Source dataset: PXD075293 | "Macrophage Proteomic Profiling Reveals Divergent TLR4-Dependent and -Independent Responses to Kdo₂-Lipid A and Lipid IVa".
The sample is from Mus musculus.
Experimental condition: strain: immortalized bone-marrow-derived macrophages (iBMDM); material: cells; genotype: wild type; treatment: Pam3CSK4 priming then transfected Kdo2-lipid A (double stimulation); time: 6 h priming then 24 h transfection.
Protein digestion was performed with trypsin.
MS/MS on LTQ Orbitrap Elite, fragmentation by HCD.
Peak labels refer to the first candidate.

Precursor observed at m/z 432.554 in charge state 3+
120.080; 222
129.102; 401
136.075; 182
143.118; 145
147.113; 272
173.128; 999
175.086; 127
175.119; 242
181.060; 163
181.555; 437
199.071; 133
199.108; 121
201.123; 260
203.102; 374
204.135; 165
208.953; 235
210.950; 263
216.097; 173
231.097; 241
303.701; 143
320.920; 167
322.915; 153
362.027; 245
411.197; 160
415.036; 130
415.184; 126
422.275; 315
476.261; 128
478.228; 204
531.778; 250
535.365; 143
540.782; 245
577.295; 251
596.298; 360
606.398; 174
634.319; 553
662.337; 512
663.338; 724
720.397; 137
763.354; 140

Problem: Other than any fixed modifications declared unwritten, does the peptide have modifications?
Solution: No modification to report.

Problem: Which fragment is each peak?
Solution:
147.113  y1
422.275  y3
535.365  y4
606.398  y5
303.701  y5²⁺
476.261  y8²⁺
540.782  y9²⁺
216.097  b2
129.102  y1-H2O
531.778  y9-H2O²⁺
596.298  y10-NH3²⁺
199.071  b2-NH3
120.080  imm F

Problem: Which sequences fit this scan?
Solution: SQEDTEAIFKK
Reliability: 99%

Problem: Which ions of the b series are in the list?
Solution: b2.